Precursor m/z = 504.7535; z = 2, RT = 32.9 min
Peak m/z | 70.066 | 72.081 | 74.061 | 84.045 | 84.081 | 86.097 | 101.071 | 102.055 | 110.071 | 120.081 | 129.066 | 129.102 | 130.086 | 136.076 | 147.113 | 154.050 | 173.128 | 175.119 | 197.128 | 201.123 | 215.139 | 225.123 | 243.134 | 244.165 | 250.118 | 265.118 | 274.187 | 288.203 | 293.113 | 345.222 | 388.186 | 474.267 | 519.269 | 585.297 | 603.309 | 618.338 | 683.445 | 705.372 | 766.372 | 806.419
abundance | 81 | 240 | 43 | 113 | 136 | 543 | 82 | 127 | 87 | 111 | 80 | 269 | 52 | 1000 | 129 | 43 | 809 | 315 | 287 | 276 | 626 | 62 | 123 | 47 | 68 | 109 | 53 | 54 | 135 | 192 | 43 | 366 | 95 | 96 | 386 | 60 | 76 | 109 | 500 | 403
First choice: EIYEEAVR
Confidence in the match: almost certain
Calculated mass: 1007.4924 Da; Cleavages seen: 6 of 7; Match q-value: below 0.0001; Protein match: Acyl-coenzyme A oxidase (A0A7M7G294); Observed mass: 1007.492 Da
Annotation: {"72.081": "imm(V)", "84.045": "imm(E-H2O)", "86.097": "imm(L/I)", "102.055": "a1", "136.076": "imm(Y)", "175.119": "y1", "215.139": "a2", "225.123": "b2-H2O", "243.134": "b2", "265.118": "internal YE-CO", "274.187": "y2", "293.113": "internal YE", "345.222": "y3", "388.186": "b3-H2O", "474.267": "y4", "585.297": "y5-H2O", "603.309": "y5", "766.372": "y6"}
Probably co-isolated: TVTSVC(+57.02)LAR [z=2] - b2 201.123, y4 519.269, y5 618.338, y6 705.372, y7 806.419

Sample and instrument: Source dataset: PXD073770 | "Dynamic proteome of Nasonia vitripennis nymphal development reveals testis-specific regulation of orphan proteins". Sample: Nasonia vitripennis. Digestion of the proteins employed trypsin. The mass spectrometer used for acquisition was Q Exactive HF.